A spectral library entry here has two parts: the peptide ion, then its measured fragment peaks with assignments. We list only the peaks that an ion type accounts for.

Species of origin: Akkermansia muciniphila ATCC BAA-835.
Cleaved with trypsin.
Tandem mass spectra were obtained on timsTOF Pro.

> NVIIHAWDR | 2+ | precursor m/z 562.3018
(209.100 27) "int HA"
(214.119 17) "b2"
(251.148 14) "int IH"
(327.201 76) "b3"
(390.198 26) "y6-18^2+"
(399.206 47) "y6^2+"
(440.285 36) "b4"
(476.226 127) "y3"
(505.285 64) "y8^2+"
(547.259 339) "y4"
(549.350 64) "a5"
(577.336 41) "b5"
(648.380 53) "b6"
(667.299 23) "y5-17"
(684.318 923) "y5"
(780.380 20) "y6-17"
(797.400 817) "y6"
(834.466 17) "b7"
(893.464 19) "y7-17"
(910.486 795) "y7"
(949.477 30) "b8"
(1123.598 999) "precursor"
Confidence in the match: 99%

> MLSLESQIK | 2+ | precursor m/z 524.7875
(217.139 95) "a2"
(243.135 13) "int LE"
(245.130 15) "b2"
(332.164 13) "b3"
(371.224 17) "y3-17"
(457.275 14) "y4-18"
(458.254 16) "y4-17"
(475.291 84) "y4"
(604.331 180) "y5"
(717.410 127) "y6"
(786.433 63) "y7-18"
(804.444 999) "y7"
(917.525 189) "y8"
Confidence in the match: 99%